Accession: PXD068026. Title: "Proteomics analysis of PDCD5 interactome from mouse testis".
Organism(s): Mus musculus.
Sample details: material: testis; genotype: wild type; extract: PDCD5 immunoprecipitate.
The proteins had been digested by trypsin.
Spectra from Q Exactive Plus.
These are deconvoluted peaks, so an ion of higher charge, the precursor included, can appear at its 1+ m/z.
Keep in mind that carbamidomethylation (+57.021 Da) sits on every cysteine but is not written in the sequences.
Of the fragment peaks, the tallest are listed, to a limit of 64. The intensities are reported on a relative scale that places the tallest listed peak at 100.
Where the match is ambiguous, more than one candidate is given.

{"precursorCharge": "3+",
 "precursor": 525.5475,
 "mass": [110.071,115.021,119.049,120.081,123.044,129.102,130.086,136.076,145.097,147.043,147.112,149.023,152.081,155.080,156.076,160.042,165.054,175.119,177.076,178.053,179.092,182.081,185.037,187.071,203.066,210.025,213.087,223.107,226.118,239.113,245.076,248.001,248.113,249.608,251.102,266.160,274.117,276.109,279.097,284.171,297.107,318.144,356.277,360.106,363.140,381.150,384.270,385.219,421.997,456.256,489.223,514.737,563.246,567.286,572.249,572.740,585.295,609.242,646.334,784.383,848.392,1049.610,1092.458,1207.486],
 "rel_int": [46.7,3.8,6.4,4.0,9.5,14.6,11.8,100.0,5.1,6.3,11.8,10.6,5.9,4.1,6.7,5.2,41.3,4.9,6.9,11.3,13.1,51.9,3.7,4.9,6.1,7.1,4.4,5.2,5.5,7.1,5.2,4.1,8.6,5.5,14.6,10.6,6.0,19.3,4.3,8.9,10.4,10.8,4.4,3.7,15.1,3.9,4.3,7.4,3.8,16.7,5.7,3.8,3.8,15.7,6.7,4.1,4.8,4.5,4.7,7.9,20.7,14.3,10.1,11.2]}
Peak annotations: 136.076 (immonium Y) | 182.081 (y1) | 266.160 (b4^2+) | 279.097 (y2-H2O) | 297.107 (y2) | 356.277 (a3) | 360.106 (internal-DED) | 384.270 (b3) | 489.223 (b8^2+) | 646.334 (b5) | 848.392 (b7) | 1092.458 (b9) | 1207.486 (b10)
ID: RKVM[+15.9949]DSDEDDADY
Confidence: almost certain
Modified residues: oxidation on M4
Molecular formula: C62H95N17O29S
Calculated monoisotopic mass: 1573.6202 Da
Error: +0.3 ppm
Intensity explained: 34%
Bonds covered: 9 of 12
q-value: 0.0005
From protein: Programmed cell death protein 5 (Pdcd5, P56812)
Location: 114-126
Taxon: Mus musculus
Measured neutral mass: 1573.621 Da
Residues the ladder does not order: R1-V3, S6-D7